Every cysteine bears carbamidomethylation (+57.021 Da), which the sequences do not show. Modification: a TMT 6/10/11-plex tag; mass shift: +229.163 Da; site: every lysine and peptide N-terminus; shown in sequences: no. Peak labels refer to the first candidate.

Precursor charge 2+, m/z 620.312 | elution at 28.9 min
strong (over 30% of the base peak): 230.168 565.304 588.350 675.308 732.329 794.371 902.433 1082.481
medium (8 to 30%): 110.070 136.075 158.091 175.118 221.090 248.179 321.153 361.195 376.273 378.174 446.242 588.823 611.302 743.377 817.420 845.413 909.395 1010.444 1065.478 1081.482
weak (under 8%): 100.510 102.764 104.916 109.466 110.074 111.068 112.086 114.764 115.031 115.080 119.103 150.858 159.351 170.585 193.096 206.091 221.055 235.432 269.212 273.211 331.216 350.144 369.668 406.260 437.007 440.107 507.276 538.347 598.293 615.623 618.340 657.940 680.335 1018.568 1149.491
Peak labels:
112.086 imm. R-NH3
136.075 imm. Y
158.091 y1-NH3
175.118 y1
193.096 internal GY-CO
221.090 internal GY
230.168 cleaved tag
321.153 y2-NH3
331.216 b1
378.174 y3-NH3
446.242 b2
565.304 y5
611.302 precursor-H2O++
675.308 b4
680.335 y6
732.329 b5
794.371 y7
817.420 a6
845.413 b6
902.433 b7
909.395 y8
Suggested sequence: TDNDGLGYR (confidence 99%)
Matched intensity: 60%; Bonds covered: 8 of 8; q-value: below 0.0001; From protein: EGF-like domain-containing protein (LRP2, A0ABI8A380); Taxon: Felis catus; Observed mass: 1238.609 Da; Residues whose order the peaks leave open: none

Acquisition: This sample is of Felis catus origin. Digestion of the proteins employed trypsin. Data were collected on Orbitrap Fusion Lumos.